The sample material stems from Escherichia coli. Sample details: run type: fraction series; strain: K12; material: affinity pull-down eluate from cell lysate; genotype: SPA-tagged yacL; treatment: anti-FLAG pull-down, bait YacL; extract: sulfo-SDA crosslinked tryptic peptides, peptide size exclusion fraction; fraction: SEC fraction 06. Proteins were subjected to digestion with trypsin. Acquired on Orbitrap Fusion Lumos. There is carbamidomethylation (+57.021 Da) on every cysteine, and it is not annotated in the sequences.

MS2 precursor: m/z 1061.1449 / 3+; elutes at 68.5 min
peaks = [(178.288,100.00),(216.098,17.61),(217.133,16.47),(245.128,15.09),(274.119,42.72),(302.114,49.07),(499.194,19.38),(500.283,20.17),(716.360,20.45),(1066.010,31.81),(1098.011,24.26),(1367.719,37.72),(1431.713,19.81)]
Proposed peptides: {"DWSQVEQNPFFCPDPDKIDALDELM[Oxidation]R": "60%", "none of these": "40%"}
Measured neutral mass: 3180.413 Da
Peaks accounted for: 216.098 [SQ internal], 217.133 [PF-CO internal], 245.128 [PF internal], 274.119 [a2], 302.114 [b2], 499.194 [b4-H2O], 500.283 [y4-CH4SO], 716.360 [y12^2], 1066.010 [y18-CH4SO^2], 1098.011 [y18^2], 1367.719 [y12-CH4SO], 1431.713 [y12]